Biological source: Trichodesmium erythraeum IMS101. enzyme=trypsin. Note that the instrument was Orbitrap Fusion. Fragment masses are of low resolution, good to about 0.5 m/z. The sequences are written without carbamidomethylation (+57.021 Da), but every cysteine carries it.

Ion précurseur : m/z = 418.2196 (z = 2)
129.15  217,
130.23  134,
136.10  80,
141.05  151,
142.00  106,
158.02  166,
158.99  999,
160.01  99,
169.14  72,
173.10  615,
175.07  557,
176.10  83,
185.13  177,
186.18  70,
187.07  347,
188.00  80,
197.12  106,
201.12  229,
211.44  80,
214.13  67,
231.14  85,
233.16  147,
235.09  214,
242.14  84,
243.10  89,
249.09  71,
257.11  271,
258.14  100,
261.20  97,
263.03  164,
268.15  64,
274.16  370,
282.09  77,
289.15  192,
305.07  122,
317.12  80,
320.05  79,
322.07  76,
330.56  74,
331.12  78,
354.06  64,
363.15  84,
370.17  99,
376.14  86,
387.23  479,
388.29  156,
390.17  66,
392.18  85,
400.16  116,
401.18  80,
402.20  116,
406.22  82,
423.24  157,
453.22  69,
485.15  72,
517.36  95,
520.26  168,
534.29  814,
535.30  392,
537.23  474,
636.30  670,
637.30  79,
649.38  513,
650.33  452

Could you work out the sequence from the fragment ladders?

Precursor record: m/z 418.2196 | charge 2+ | neutral mass 834.425 Da.

We read the y series from the C-terminus, starting from water plus a proton (19.018):
y1 175.07: +156.05 = R
y2 274.16: +99.09 = V
y3 387.23: +113.07 = L/I
y4 534.29: +147.06 = F
y5 649.38: +115.09 = D
Interval from the last y ion to the full peptide (MH+): 186.05 = a gap (could be W, or A + D, or E + G, or S + V, in either order)

Partial sequence: <186.05>DFLVR. Leu and Ile weigh the same, so both are written L.

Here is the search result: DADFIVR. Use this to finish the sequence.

186.05 = DA (calculated 186.064)
The whole peptide comes to 834.424 Da, against 834.425 measured.

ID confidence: 99%
Interpreted peaks: [(158.02, "y1-NH3"), (158.99, "a2"), (169.14, "b2-H2O"), (175.07, "y1"), (187.07, "b2"), (257.11, "y2-NH3"), (274.16, "y2"), (370.17, "y3-NH3"), (387.23, "y3"), (388.29, "y3 M+1"), (534.29, "y4"), (535.30, "y4 M+1"), (649.38, "y5")]